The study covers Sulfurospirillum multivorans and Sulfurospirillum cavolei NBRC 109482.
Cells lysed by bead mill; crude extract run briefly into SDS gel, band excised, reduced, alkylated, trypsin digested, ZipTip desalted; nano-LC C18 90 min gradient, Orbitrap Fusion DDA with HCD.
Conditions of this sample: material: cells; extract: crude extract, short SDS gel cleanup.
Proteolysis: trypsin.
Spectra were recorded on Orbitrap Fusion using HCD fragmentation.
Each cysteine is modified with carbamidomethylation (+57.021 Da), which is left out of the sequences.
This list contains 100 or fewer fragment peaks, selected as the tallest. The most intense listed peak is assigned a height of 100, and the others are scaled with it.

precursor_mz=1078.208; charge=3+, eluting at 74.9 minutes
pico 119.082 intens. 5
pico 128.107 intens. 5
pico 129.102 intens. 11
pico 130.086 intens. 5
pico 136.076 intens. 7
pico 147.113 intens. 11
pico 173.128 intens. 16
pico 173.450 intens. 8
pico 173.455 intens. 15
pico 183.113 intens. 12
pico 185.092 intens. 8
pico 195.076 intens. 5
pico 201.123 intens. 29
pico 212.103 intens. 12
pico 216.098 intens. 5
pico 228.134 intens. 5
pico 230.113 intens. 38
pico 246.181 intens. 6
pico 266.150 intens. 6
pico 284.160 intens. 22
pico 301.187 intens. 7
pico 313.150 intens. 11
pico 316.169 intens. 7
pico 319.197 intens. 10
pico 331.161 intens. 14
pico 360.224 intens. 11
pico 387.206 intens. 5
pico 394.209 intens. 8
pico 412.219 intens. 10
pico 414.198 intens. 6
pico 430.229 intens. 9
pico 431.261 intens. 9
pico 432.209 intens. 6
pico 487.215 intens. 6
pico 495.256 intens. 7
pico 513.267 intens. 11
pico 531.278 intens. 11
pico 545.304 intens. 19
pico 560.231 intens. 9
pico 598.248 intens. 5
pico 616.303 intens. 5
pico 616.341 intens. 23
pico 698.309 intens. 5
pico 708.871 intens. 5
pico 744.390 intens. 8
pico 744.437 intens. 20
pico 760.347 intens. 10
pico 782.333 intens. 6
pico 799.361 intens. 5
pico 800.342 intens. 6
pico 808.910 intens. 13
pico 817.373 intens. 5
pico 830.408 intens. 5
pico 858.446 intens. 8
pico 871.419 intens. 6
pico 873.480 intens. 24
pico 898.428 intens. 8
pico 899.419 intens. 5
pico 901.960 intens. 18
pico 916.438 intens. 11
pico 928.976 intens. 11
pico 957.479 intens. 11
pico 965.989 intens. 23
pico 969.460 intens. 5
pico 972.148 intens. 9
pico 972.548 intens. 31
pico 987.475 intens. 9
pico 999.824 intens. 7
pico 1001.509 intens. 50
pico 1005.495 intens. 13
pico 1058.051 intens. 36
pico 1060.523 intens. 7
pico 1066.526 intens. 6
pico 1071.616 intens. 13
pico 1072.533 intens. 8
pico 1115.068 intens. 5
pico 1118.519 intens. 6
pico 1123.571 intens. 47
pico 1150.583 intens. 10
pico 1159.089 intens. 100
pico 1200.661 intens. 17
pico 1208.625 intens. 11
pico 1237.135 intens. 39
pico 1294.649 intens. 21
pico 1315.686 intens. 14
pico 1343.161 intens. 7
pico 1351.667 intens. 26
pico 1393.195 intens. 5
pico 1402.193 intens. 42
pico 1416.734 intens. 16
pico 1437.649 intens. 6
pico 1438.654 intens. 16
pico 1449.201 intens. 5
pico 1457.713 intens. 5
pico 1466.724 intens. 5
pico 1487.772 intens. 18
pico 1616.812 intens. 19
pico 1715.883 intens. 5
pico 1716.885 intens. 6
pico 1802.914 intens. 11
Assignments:
- y1, 147.11
- y2, 246.18
- y3, 360.22
- y4, 431.26
- y5, 545.30
- y6, 616.34
- y7, 744.44
- y8, 873.48
- y9, 972.55
- y10, 1071.62
- y11, 1200.66
- y12, 1315.69
- y13, 1416.73
- y13++, 708.87
- y14, 1487.77
- y14++, 744.39
- y15++, 808.91
- y16, 1715.88
- y16++, 858.45
- y17, 1802.91
- y17++, 901.96
- y18++, 965.99
- y19++, 1001.51
- y20++, 1058.05
- y21++, 1123.57
- y22++, 1159.09
- y23++, 1208.63
- y24++, 1237.14
- y25++, 1294.65
- y26++, 1351.67
- y27++, 1402.19
- b2, 201.12
- b4, 430.23
- b5, 531.28
- b7, 760.35
- b8, 817.37
- b9, 916.44
- b10, 987.48
- b11, 1118.52
- y1-H2O, 129.10
- y1-NH3, 130.09
- y18-NH3++, 957.48
- y21-NH3++, 1115.07
- y22-NH3++, 1150.58
- y26-NH3++, 1343.16
- y27-H2O++, 1393.20
- y28-NH3++, 1457.71
- b2-H2O, 183.11
- b3-H2O, 284.16
- b4-H2O, 412.22
- b5-H2O, 513.27
- b8-H2O, 799.36
- b8-NH3, 800.34
- b9-H2O, 898.43
- b9-NH3, 899.42
- b10-H2O, 969.46
- a2, 173.13
- precursor-NH3+++, 1072.53
- precursor++, 1616.81
- internal TQ-H2O, 212.10
- internal TN, 216.10
- internal GVA, 228.13
- internal TQ, 230.11
- internal TTQ-H2O, 313.15
- internal AML, 316.17
- internal TTQ, 331.16
- internal AMLA, 387.21
- internal TTQT, 432.21
- y16 isotope, 1716.89
ID: VTTQTNDGVAMLAQSVEATDEVVEKANANVK
Probability: 99%
Next best: -
Monoisotopic mass: 3231.5929 Da | Share of listed intensity explained: 83% | Bonds covered: 28 of 30 | Source protein: Methyl-accepting chemotaxis protein (SMUL_0810, A0AA86DXJ5) | Location: 456-486 | Observed mass: 3231.602 Da